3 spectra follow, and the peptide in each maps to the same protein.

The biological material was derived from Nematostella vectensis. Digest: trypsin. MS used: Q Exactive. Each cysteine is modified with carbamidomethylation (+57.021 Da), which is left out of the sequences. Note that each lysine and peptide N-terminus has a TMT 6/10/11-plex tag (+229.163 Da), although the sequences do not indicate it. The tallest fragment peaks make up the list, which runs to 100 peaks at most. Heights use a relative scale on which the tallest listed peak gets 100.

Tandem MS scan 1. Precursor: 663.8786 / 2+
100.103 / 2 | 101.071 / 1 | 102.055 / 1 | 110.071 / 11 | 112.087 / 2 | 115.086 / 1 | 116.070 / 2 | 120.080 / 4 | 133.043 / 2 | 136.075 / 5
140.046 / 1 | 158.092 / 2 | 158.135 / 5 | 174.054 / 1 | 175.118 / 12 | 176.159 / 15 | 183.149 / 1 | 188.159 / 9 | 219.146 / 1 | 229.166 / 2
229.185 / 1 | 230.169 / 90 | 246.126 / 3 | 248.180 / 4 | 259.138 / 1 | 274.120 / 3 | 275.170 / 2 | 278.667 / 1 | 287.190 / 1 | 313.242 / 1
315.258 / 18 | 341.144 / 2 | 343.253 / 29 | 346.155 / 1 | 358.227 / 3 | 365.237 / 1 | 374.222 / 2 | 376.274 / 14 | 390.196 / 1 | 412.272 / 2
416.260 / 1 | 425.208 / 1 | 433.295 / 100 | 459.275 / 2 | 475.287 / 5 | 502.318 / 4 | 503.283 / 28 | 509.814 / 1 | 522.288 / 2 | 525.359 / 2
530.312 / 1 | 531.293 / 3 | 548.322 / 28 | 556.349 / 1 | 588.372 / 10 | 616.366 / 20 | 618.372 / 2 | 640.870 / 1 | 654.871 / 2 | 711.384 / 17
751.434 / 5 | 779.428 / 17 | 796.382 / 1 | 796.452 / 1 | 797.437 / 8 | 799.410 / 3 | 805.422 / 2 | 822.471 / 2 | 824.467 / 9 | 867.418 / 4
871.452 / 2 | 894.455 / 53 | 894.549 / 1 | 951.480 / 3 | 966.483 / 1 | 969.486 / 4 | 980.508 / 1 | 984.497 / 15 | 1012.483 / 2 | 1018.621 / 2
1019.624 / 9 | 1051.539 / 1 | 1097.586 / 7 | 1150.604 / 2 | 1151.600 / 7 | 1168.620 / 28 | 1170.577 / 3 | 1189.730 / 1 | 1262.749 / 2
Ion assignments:
mz,ion
376.274,y1 +K
433.295,y2 +G
548.322,y3 +D
711.384,y4 +Y
824.467,y5 +L
984.497,y6 +C
343.253,b1 +L
503.283,b2 +C
616.366,b3 +L
779.428,b4 +Y
894.455,b5 +D
951.480,b6 +G
530.312,y3-18
531.293,y3-17
966.483,y6-18
315.258,a1
475.287,a2
588.372,a3
751.434,a4
654.871,p-18(2+)
246.126,internal CL-28
274.120,internal CL
133.043,Imm-C(cam)
136.075,Imm-Y
230.169,whole tag
Ranked matches:
1. LCLYDGK (near certain, 99%)

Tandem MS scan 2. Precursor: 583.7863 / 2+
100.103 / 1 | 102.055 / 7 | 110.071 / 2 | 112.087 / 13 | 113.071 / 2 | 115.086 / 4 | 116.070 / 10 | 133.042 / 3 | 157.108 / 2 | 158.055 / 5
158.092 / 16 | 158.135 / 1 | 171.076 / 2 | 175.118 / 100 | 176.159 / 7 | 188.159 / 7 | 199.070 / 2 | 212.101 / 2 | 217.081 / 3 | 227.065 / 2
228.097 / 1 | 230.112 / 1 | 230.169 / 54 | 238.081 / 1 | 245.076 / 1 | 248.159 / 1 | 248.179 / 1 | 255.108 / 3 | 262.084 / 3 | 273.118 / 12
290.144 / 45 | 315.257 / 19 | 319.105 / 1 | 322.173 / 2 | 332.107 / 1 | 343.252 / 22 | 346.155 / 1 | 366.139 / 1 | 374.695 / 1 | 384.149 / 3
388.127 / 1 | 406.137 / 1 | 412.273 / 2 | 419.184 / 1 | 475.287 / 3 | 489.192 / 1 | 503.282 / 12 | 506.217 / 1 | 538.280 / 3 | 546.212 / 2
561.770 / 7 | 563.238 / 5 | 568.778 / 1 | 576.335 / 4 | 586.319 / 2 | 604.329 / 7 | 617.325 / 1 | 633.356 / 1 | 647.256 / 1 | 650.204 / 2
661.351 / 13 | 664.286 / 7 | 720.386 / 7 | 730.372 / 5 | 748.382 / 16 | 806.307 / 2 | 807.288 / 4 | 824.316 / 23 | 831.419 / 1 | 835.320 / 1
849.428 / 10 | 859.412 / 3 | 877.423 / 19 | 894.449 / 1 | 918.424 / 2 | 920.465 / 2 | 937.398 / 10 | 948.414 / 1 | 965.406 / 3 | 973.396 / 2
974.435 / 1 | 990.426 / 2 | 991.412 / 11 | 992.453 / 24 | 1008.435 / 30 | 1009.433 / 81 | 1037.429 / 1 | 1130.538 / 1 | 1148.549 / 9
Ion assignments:
mz,ion
175.118,y1 +R
290.144,y2 +D
419.184,y3 +E
506.217,y4 +S
563.238,y5 +G
664.286,y6 +T
824.316,y7 +C
343.252,b1 +I
503.282,b2 +C
604.329,b3 +T
661.351,b4 +G
748.382,b5 +S
877.423,b6 +E
992.453,b7 +D
157.108,y1-18
158.092,y1-17
273.118,y2-17
489.192,y4-17
546.212,y5-17
647.256,y6-17
806.307,y7-18
807.288,y7-17
586.319,b3-18
730.372,b5-18
859.412,b6-18
974.435,b7-18
315.257,a1
475.287,a2
576.335,a3
633.356,a4
720.386,a5
849.428,a6
199.070,internal SE-18
217.081,internal SE
227.065,internal ED-18
245.076,internal ED
262.084,internal CT
319.105,internal CTG
332.107,internal SED
406.137,internal CTGS
102.055,Imm-E
112.087,Imm-R-17
133.042,Imm-C(cam)
230.169,whole tag
Ranked matches:
1. ICTGSEDR (near certain, 99%)

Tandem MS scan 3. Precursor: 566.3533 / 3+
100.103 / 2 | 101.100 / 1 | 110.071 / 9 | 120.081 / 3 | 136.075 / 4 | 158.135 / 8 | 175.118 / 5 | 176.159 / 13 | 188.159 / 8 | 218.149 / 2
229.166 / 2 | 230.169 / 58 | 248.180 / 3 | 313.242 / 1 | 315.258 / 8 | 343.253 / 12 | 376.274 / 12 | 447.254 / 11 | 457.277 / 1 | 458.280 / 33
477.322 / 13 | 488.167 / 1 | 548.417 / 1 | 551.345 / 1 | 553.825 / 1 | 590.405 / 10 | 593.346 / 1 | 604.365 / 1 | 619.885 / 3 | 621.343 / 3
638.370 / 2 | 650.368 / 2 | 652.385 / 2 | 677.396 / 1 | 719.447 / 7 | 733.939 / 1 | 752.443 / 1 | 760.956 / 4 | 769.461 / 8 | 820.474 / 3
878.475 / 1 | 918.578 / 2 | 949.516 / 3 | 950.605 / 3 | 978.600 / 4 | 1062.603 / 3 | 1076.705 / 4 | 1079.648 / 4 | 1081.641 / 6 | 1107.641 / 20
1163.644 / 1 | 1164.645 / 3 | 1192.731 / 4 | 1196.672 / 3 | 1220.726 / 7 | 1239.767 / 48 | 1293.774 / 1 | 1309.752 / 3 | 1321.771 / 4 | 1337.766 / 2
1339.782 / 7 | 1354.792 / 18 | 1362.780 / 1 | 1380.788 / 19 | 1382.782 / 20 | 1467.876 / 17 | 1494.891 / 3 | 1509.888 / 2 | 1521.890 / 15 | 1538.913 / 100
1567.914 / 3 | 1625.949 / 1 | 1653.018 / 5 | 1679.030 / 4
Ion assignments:
mz,ion
376.274,y1 +K
477.322,y2 +T
590.405,y3 +I
719.447,y4 +E
1076.705,y5 +K
1239.767,y6 +Y
1354.792,y7 +D
343.253,b1 +I
458.280,b2 +D
621.343,b3 +Y
978.600,b4 +K
1107.641,b5 +E
1220.726,b6 +I
1321.771,b7 +T
1337.766,y7-17
652.385,b7-18(2+)
315.258,a1
593.346,a3
950.605,a4
1079.648,a5
1192.731,a6
1293.774,a7
650.368,internal YKE
136.075,Imm-Y
230.169,whole tag
Ranked matches:
1. IDYKEITK (near certain, 99%)

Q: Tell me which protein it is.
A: Actin-interacting protein 1 (NEMVEDRAFT_v1g164461, A7RZB4).

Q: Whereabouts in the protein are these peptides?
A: ICTGSEDR (163-170), LCLYDGK (214-220), IDYKEITK (518-525).

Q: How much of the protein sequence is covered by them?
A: In residues: 23 of 606, or 4%.